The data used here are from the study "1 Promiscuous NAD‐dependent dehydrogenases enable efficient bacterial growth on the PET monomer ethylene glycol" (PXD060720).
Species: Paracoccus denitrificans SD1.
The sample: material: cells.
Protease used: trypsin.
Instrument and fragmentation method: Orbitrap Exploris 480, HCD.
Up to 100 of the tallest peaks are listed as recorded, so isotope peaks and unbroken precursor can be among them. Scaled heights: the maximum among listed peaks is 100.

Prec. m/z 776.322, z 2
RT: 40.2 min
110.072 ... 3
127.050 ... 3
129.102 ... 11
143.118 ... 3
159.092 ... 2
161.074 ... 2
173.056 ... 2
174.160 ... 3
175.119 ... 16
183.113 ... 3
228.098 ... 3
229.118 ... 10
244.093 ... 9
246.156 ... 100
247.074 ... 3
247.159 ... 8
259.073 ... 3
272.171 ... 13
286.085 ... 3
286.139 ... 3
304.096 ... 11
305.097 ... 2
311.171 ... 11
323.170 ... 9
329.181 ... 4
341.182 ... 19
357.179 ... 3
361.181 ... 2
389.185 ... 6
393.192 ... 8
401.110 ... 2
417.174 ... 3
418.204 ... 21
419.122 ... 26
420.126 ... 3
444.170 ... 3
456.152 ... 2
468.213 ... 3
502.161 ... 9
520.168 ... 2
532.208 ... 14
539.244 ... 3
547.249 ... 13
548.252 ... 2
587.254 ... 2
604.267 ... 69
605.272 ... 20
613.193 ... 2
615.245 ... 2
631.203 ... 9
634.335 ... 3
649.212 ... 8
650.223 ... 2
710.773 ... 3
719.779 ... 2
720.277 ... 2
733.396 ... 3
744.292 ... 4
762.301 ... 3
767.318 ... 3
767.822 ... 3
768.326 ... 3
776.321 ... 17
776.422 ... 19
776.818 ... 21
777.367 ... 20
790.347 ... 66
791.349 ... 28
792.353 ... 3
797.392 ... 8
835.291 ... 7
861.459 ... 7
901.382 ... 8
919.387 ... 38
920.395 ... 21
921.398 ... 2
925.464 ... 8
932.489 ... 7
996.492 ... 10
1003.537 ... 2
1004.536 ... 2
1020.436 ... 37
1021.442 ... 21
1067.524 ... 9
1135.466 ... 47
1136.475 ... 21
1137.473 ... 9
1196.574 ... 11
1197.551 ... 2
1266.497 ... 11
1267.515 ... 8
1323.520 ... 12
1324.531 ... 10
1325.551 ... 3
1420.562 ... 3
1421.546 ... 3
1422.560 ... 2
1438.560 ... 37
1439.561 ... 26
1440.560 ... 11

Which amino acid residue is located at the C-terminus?
Arginine (R).

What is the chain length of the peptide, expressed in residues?
A total of 14 residues.

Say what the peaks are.
159.092: W immonium
173.056: internal N[Deamidated]G
175.119: y1+
229.118: b2+
244.093: internal GEG
246.156: y2+
247.074: internal MD
247.159: y2+ isotope
286.139: b3+
304.096: internal N[Deamidated]GM
305.097: internal N[Deamidated]GM isotope
361.181: y3+
389.185: a4+
417.174: b4+
418.204: y4+
419.122: internal N[Deamidated]GMD
420.126: internal N[Deamidated]GMD isotope
532.208: b5+
547.249: y5+
548.252: y5+ isotope
604.267: y6+
605.272: y6+ isotope
615.245: b6-H2O+
710.773: y13-H2O++
719.779: y13++
720.277: y13++ isotope
744.292: b7-H2O+
762.301: b7+
767.318: p-H2O++
767.822: p-H2O++ isotope
768.326: p-H2O++ 2nd isotope
776.321: p++
776.818: p++ isotope
790.347: y7+
791.349: y7+ isotope
792.353: y7+ 2nd isotope
901.382: y8-H2O+
919.387: y8+
920.395: y8+ isotope
921.398: y8+ 2nd isotope
1020.436: y9+
1021.442: y9+ isotope
1135.466: y10+
1136.475: y10+ isotope
1137.473: y10+ 2nd isotope
1266.497: y11+
1323.520: y12+
1324.531: y12+ isotope
1438.560: y13+
1439.561: y13+ isotope
1440.560: y13+ 2nd isotope

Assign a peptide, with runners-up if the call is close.
IN[Deamidated]GMDTEWGEGDAR, almost certain